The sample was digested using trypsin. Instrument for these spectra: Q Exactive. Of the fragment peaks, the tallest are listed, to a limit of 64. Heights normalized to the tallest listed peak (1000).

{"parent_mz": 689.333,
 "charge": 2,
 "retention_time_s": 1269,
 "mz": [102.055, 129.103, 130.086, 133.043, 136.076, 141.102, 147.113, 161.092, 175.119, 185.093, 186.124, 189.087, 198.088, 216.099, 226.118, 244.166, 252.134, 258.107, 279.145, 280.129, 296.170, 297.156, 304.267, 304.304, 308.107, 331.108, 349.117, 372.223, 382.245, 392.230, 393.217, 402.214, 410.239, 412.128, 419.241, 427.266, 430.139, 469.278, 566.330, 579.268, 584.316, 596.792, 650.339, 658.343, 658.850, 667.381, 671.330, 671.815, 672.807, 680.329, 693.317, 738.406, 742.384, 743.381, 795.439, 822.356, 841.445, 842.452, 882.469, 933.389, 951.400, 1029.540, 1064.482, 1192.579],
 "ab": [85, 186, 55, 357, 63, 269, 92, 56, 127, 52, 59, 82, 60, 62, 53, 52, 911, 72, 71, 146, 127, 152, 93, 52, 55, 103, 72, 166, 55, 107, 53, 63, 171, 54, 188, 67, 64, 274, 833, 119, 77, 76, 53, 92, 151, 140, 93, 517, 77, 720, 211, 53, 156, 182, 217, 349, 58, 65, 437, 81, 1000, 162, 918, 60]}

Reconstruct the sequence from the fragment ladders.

Precursor m/z 689.333, charge 2+, neutral mass 1376.651 Da.

From a start of water plus a proton (19.018), the y ions read from the C-terminal end:
y1 147.113: +128.095 = K
y3 372.223: +225.110 = maybe P + Q; order not shown
y4 469.278: +97.055 = P
y5 566.330: +97.052 = P
y6 667.381: +101.051 = T
y7 738.406: +71.025 = A
y8 795.439: +57.033 = G
y9 882.469: +87.030 = S
y10 1029.540: +147.071 = F
Final y -> MH+: 348.12 = a gap (residues unknown)

Here is the b series, read from the N-terminus and starting from a proton (1.007):
b2 189.087: +188.080 = maybe G + M, or S + T; order not shown
b3 349.117: +160.030 = C(+57.02)

Partial sequence: [188.080 Da]C[Carbamidomethyl]FSGATPP[225.110 Da]K.

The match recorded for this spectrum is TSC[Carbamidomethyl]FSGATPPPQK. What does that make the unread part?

188.080: TS, 188.080 by calculation
225.110: PQ, 225.111 by calculation
The peptide's calculated mass is 1376.639 Da.

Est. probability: 90%
Ions assigned:
mz,ion
566.330,y5+
680.329,prec-H2O++
882.469,y9+
133.043,C(cam) immonium
469.278,y4+
795.439,y8+
129.103,y1-H2O+
372.223,y3+
1029.540,y10+
667.381,y6+
331.108,b3-H2O+
147.113,y1+
189.087,b2+
349.117,b3+
216.099,SGA internal
198.088,SGA-H2O internal
161.092,a2+
130.086,y1-NH3+
738.406,y7+